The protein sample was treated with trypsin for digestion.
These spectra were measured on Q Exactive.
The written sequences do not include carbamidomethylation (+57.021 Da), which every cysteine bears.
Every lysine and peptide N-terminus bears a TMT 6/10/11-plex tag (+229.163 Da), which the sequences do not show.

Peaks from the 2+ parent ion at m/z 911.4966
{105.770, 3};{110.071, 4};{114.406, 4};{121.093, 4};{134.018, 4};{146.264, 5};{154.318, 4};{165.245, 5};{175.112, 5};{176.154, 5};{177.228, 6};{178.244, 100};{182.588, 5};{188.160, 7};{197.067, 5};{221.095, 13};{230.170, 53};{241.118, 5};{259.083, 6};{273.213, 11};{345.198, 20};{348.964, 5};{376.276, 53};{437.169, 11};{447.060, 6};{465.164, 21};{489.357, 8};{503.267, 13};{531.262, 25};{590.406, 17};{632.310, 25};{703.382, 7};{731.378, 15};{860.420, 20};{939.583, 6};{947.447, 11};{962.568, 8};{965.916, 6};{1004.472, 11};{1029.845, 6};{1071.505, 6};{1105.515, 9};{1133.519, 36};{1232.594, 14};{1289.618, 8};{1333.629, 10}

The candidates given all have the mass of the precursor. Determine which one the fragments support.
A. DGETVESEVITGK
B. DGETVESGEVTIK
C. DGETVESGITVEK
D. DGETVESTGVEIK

Answer: B (DGETVESGEVTIK). b and y ions with a match: 8 for A, 14 for B, 9 for C and 11 for D.

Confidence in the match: firm
Annotation:
| m/z | ion |
|---|---|
| 230.17 | intact tag |
| 345.20 | b1 |
| 376.28 | y1 |
| 489.36 | y2 |
| 503.27 | a3 |
| 531.26 | b3 |
| 590.41 | y3 |
| 632.31 | b4 |
| 703.38 | a5 |
| 731.38 | b5 |
| 860.42 | b6 |
| 947.45 | b7 |
| 962.57 | y7 |
| 1004.47 | b8 |
| 1105.52 | a9 |
| 1133.52 | b9 |
| 1232.59 | b10 |
| 1333.63 | b11 |